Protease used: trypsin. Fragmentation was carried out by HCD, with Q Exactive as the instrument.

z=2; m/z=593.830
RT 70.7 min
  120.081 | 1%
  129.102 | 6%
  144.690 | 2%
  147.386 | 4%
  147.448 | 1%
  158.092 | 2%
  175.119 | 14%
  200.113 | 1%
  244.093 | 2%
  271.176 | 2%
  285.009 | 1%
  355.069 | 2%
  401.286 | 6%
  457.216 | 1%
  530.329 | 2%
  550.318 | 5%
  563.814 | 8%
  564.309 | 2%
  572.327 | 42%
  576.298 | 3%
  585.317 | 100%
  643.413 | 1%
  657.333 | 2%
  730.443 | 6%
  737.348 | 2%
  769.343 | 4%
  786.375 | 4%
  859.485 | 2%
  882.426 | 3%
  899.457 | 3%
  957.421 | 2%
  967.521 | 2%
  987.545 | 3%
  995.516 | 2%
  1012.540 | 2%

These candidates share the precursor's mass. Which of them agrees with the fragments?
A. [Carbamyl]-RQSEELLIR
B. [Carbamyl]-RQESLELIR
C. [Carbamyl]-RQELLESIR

Option B, [Carbamyl]-RQESLELIR. Matched b and y ions by option: 9 for A, 13 for B and 8 for C.

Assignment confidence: fairly confident
Ions assigned:
175.119: y1 +R
401.286: y3 +LI
530.329: y4 +E
643.413: y5 +L
730.443: y6 +S
859.485: y7 +E
987.545: y8 +Q
200.113: b1 +[Carbamyl]-R
457.216: b3 +QE
657.333: b5 +SL
786.375: b6 +E
899.457: b7 +L
1012.540: b8 +I
158.092: y1-NH3
271.176: y2-NH3
769.343: b6-NH3
882.426: b7-NH3
995.516: b8-NH3
585.317: precursor-NH3 2+